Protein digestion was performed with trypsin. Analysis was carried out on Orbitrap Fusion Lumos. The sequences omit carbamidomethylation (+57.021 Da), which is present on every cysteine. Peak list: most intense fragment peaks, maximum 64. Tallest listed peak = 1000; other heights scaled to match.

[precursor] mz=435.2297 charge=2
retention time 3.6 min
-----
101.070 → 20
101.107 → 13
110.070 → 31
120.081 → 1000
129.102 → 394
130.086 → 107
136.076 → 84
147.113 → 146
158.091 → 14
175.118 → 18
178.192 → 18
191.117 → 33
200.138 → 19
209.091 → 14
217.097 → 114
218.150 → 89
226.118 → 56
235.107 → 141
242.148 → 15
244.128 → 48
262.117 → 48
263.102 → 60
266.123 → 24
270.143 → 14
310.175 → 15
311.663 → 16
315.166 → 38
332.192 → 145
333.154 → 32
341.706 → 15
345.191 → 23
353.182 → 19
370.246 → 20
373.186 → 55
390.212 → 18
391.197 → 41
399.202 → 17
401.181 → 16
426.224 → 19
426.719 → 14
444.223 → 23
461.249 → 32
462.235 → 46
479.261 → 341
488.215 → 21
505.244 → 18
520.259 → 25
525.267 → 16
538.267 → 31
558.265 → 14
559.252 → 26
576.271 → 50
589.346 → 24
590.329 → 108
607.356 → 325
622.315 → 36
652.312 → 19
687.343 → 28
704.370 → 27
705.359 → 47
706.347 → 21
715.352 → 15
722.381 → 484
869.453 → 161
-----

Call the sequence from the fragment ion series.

The precursor is at m/z 435.2297, its charge is 2+, and its neutral mass is 868.445 Da.

For the y series, read from the C-terminus and start from water plus a proton (19.018):
y1 147.113: +128.095 = K
y2 218.150: +71.037 = A
y3 332.192: +114.042 = N
y4 479.261: +147.069 = F
y5 607.356: +128.095 = K
y6 722.381: +115.025 = D
Gap from the last y ion to MH+: 147.07 = F

b series read N-terminus first; origin at a proton (1.007):
b2 263.102: +262.095 = possibly D + F, or M + M
b3 391.197: +128.095 = K
b4 538.267: +147.070 = F
b5 652.312: +114.045 = N
From the final b ion to the whole peptide (MH+ minus water): 199.13 = possibly A + K

Match: FDKFNAK, calculated mass 868.444 Da.

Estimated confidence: 99%
Ion assignments: 147.11 y1 | 218.15 y2 | 332.19 y3 | 479.26 y4 | 607.36 y5 | 722.38 y6 | 263.10 b2 | 391.20 b3 | 538.27 b4 | 652.31 b5 | 129.10 y1-H2O | 130.09 y1-NH3 | 200.14 y2-H2O | 315.17 y3-NH3 | 461.25 y4-H2O | 462.24 y4-NH3 | 590.33 y5-NH3 | 704.37 y6-H2O | 705.36 y6-NH3 | 353.18 y6-NH3²⁺ | 373.19 b3-H2O | 520.26 b4-H2O | 235.11 a2 | 426.22 p-H2O²⁺ | 426.72 p-NH3²⁺ | 869.45 p | 244.13 int DK | 262.12 int FN | 333.15 int FNA | 390.21 int KFN | 101.11 immonium K | 120.08 immonium F